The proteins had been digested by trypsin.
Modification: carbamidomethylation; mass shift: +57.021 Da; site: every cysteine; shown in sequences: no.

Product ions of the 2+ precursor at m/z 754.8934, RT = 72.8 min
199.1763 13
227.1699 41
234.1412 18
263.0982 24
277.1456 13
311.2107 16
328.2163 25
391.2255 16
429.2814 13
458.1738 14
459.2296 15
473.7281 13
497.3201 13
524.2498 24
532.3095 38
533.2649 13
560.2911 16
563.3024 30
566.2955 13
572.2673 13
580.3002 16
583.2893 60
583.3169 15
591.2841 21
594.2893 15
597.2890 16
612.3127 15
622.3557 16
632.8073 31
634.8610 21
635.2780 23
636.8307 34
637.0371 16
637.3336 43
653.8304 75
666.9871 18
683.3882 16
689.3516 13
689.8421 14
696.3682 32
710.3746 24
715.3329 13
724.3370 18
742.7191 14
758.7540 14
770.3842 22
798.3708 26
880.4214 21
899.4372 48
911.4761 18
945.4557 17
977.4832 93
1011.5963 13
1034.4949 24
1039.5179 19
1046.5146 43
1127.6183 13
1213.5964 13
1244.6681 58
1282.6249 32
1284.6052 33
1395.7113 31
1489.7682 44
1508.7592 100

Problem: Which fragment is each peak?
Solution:
724.3370 → y6
880.4214 → y7 +R
977.4832 → y8 +P
1034.4949 → y9 +G
591.2841 → y10^2+ +F
1282.6249 → y11 +T
1395.7113 → y12 +I
227.1699 → b2 +II
328.2163 → b3 +T
532.3095 → b5 +FG
563.3024 → b10^2+
636.8307 → b11^2+ +F
710.3746 → b12^2+ +F
632.8073 → y11-18^2+
689.3516 → y12-18^2+
689.8421 → y12-17^2+
199.1763 → a2
635.2780 → int(PQDFF)
637.3336 → b11^2+ iso1

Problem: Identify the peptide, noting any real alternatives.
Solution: IITFGPRPQDFFA
Chance of being right: 0.99

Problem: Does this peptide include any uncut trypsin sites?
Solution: No site was missed.